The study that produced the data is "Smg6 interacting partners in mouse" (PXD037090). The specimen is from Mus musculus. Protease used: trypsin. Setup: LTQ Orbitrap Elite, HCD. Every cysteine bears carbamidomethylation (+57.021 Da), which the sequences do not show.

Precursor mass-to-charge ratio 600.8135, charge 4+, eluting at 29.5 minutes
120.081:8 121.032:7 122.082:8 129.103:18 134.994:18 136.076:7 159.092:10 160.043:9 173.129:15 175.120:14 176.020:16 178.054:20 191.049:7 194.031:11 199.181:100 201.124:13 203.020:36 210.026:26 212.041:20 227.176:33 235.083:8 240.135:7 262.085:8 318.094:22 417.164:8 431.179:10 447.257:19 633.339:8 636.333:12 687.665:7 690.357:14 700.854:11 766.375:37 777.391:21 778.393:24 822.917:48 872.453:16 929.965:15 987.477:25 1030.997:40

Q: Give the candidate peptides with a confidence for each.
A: LILSDDVLMEKYEEFMLRR
Confidence: near certain

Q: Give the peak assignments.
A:
- 120.081: F immonium
- 136.076: Y immonium
- 173.129: int(LS-CO)
- 175.120: y1
- 199.181: a2
- 201.124: int(LS)
- 227.176: b2
- 318.094: int(SDD)
- 417.164: int(SDDV)
- 431.179: int(LSDD)
- 636.333: y9²⁺
- 687.665: y16³⁺
- 700.854: y10²⁺
- 766.375: y11²⁺
- 822.917: y12²⁺
- 872.453: y13²⁺
- 929.965: y14²⁺
- 987.477: y15²⁺
- 1030.997: y16²⁺

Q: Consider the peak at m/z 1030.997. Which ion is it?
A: The m/z 1030.997 peak is y16²⁺, meaning the last 16 residues (SDDVLMEKYEEFMLRR), charge 2+.

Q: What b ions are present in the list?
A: b2.

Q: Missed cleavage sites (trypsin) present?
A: 2 skipped, after K11 and R18.